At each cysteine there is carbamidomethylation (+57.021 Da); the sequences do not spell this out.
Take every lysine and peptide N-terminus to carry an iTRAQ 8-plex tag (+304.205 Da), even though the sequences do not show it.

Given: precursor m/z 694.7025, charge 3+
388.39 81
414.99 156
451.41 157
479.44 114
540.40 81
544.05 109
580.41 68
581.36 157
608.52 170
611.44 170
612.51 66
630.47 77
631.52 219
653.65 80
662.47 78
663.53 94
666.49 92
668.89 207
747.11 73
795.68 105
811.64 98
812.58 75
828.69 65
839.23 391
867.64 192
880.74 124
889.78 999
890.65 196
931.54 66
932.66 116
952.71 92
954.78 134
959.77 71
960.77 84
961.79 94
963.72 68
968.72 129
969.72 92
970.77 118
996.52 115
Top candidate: TSSTGEEEESLAILRR
Probability: 99%
Calculated monoisotopic mass: 2081.0907 Da
Bond coverage: 8 of 15
Residues whose order the peaks leave open: T4-E6, S10-R15
Peaks accounted for: y7^2 at 414.99, y8^2 at 479.44, y4-NH3 at 540.40, y9^2 at 544.05, b3 at 580.41, y10^2 at 608.52, y5-NH3 at 611.44, y5-NH3 iso1 at 612.51, b10-H2O^2 at 662.47, y14^2 at 795.68, y7 at 828.69, y15^2 at 839.23, b14-H2O^2 or b6 at 867.64, b15^2 at 954.78, b7 at 996.52

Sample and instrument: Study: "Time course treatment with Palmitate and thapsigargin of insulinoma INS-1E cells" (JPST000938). In terms of species, the sample is from Rattus rattus. The sample: material: INS-1E insulinoma cells; strain: INS-1E. Proteolysis: trypsin. MS instrument: LTQ Orbitrap Velos | fragmentation: CID. Fragment m/z values are accurate only to about 0.5.